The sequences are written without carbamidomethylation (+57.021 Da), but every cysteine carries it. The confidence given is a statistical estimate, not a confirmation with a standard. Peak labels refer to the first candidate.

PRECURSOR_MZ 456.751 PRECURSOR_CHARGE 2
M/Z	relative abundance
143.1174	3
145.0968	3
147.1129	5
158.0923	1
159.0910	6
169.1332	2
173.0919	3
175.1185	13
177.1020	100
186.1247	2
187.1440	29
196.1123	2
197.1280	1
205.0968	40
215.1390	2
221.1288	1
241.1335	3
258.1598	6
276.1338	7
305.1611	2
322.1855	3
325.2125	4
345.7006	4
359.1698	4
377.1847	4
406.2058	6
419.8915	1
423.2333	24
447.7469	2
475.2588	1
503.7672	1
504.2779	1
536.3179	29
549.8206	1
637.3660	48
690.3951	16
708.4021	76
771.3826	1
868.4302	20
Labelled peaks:
y1 +R	175.1185
y2 +F	322.1855
y3 +T	423.2333
y4 +I	536.3179
y5 +T	637.3660
y6 +A	708.4021
b2 +GF	205.0968
b3 +A	276.1338
b4 +T	377.1847
y1-NH3	158.0923
y2-NH3	305.1611
y3-NH3	406.2058
y6-H2O	690.3951
y6-H2O++	345.7006
b4-H2O	359.1698
a2	177.1020
p-H2O++	447.7469
int(AT-CO)	145.0968
int(AT)	173.0919
int(TI-CO)	187.1440
int(TI-H2O)	197.1280
int(TI)	215.1390
Peptide: GFATITFR, probability 99%
Formula: C43H65N11O11 | Monoisotopic mass: 911.4865 Da | Matched intensity: 87% | Bonds covered: 6 of 7 | Protein match: RRM domain-containing protein (rbm-39, Q9N368) | Organism: Caenorhabditis elegans | Measured neutral mass: 911.487 Da | Order not shown by the fragments: G1-F2

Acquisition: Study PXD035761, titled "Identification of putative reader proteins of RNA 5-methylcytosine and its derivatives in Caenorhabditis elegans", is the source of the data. The sample analysed here came from Caenorhabditis elegans. The sample: material: whole worm lysate, RNA bait pulldown; time: gravid adult; medium: NGM plates with E. coli HB101. Digest: trypsin. Spectrometer: Q Exactive. Note that fragments of known charge are reported as if singly charged.